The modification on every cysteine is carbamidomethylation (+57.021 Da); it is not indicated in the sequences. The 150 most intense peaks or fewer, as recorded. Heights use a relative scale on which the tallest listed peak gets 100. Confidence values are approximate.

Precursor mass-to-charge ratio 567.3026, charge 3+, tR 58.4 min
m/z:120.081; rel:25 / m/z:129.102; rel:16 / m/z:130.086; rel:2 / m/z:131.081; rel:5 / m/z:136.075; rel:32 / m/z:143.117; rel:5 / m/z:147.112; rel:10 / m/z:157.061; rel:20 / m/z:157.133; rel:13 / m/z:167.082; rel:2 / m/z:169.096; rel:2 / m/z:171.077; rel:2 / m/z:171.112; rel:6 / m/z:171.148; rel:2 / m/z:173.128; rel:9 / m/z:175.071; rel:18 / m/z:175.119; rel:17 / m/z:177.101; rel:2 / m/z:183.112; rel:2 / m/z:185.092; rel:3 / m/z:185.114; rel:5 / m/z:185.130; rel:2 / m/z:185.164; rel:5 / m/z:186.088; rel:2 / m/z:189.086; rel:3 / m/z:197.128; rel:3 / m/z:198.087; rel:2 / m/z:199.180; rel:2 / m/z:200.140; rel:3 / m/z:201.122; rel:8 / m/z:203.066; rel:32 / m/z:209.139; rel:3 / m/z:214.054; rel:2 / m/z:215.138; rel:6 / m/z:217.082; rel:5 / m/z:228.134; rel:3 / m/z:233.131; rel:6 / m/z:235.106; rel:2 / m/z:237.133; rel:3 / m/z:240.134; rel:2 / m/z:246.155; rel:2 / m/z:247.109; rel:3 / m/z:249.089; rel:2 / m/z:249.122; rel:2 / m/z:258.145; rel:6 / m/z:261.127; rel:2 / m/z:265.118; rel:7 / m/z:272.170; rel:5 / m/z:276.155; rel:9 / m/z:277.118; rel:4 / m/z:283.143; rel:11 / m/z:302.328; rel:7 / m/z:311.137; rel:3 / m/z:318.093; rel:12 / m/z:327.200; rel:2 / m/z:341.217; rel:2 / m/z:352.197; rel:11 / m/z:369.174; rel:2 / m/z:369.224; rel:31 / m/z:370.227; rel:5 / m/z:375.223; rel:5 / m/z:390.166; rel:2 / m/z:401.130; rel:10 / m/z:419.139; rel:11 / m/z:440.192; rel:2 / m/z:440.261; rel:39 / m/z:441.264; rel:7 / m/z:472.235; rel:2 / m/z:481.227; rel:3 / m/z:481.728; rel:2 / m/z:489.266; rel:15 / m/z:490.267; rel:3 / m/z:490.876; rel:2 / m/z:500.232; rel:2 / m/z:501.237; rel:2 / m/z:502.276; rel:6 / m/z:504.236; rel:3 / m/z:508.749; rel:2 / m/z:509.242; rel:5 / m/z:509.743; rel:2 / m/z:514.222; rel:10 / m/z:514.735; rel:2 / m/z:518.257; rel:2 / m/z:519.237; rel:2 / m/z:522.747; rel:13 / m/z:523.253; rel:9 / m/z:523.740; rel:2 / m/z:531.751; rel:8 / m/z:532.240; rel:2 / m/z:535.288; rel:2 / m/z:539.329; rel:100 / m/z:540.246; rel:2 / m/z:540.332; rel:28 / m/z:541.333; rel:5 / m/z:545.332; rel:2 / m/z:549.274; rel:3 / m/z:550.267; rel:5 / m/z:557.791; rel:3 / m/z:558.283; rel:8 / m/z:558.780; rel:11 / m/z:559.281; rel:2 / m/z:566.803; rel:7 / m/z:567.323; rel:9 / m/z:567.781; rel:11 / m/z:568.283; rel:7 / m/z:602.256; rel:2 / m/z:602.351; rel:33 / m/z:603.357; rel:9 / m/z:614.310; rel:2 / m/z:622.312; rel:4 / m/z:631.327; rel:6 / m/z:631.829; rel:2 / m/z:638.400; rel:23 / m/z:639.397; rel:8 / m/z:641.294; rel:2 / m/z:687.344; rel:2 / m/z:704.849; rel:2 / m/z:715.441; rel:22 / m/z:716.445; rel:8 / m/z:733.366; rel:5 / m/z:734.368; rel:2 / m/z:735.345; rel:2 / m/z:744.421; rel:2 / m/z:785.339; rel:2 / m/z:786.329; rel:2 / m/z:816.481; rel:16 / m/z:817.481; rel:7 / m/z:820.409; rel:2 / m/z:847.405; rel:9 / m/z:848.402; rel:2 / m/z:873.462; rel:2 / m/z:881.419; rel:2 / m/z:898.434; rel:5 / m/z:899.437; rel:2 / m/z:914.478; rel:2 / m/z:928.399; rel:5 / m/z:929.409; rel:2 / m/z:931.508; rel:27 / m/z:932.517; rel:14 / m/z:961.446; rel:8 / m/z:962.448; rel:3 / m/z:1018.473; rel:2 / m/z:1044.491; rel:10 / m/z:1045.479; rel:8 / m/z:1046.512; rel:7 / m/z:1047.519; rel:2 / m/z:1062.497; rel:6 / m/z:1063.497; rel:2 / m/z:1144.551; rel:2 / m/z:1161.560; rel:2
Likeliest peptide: YFAHTLNNTVVAPPR
Confidence: 0.99
Theoretical neutral mass: 1698.8842 Da | Mass error: +1.0 ppm | Intensity explained: 46% | Cleavages seen: 11 of 14 | Order not fixed by the main ion series: Y1-F2, A3-H4, T5-L6
Marked peaks: 120.081 is immonium F | 136.075 is immonium Y | 143.117 is internal VA-CO | 169.096 is internal AP | 171.112 is internal VA | 173.128 is internal TV-CO | 175.119 is y1 | 183.112 is internal TV-H2O | 185.114 is y3 2+ | 197.128 is internal TL-H2O | 200.140 is internal LN-CO | 201.122 is internal TV | 215.138 is internal TL | 228.134 is internal LN | 272.170 is y2 | 283.143 is a2 | 311.137 is b2 | 352.197 is y3-NH3 | 369.224 is y3 | 370.227 is y3 isotope | 440.261 is y4 | 441.264 is y4 isotope | 481.227 is b8 2+ | 481.728 is b8 2+ isotope | 519.237 is b4 | 522.747 is b9-H2O 2+ | 523.253 is b9-H2O 2+ isotope | 531.751 is b9 2+ | 539.329 is y5 | 540.332 is y5 isotope | 541.333 is y5 2nd isotope | 622.312 is b11-NH3 2+ | 638.400 is y6 | 733.366 is b6 | 734.368 is b6 isotope | 847.405 is b7 | 848.402 is b7 isotope | 961.446 is b8 | 962.448 is b8 isotope | 1044.491 is b9-H2O | 1045.479 is b9-NH3 | 1062.497 is b9 | 1063.497 is b9 isotope | 1144.551 is b10-NH3 | 1161.560 is b10

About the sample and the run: The protease here was trypsin.